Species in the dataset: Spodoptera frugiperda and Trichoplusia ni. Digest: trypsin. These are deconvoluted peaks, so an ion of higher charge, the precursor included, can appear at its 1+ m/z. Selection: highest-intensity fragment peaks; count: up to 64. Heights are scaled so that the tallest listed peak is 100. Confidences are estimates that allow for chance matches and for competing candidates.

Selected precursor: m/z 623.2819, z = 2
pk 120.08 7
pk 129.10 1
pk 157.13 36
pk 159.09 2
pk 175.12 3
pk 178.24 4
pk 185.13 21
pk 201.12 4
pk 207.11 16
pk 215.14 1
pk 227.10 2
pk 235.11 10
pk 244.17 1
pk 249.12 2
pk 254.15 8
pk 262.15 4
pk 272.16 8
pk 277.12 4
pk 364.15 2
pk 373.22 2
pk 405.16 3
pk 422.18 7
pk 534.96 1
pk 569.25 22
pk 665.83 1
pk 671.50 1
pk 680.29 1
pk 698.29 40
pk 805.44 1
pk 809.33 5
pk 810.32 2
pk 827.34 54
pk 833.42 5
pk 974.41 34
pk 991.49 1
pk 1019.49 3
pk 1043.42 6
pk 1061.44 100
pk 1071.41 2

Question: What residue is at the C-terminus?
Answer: R (arginine).

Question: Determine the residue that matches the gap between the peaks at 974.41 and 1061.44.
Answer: Gap 87.03: serine (S), residue mass 87.03.

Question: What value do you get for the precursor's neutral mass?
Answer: Take the m/z, subtract 1.00728, multiply what remains by 2, and you get 1244.549 Da.

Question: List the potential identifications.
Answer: ALSFEEFC(+57.02)SR
Confidence in the match: very strong, 99%
Alternatives: none close

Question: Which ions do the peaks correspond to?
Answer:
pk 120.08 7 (imm. F)
pk 129.10 1 (none)
pk 157.13 36 (a2)
pk 159.09 2 (none)
pk 175.12 3 (y1)
pk 178.24 4 (none)
pk 185.13 21 (b2)
pk 201.12 4 (LS internal)
pk 207.11 16 (SF-CO internal)
pk 215.14 1 (none)
pk 227.10 2 (none)
pk 235.11 10 (SF internal)
pk 244.17 1 (a3)
pk 249.12 2 (FE-CO internal)
pk 254.15 8 (b3-H2O)
pk 262.15 4 (y2)
pk 272.16 8 (b3)
pk 277.12 4 (FE internal)
pk 364.15 2 (SFE internal)
pk 373.22 2 (none)
pk 405.16 3 (y3-NH3)
pk 422.18 7 (y3)
pk 534.96 1 (none)
pk 569.25 22 (y4)
pk 665.83 1 (none)
pk 671.50 1 (none)
pk 680.29 1 (y5-H2O)
pk 698.29 40 (y5)
pk 805.44 1 (none)
pk 809.33 5 (y6-H2O)
pk 810.32 2 (y6-NH3)
pk 827.34 54 (y6)
pk 833.42 5 (none)
pk 974.41 34 (y7)
pk 991.49 1 (none)
pk 1019.49 3 (none)
pk 1043.42 6 (y8-H2O)
pk 1061.44 100 (y8)
pk 1071.41 2 (none)

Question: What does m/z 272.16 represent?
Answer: The m/z 272.16 peak is b3, meaning the first 3 residues (ALS), charge 1+.

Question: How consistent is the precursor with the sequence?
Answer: The expected m/z is 623.2821, making the error -0.3 ppm.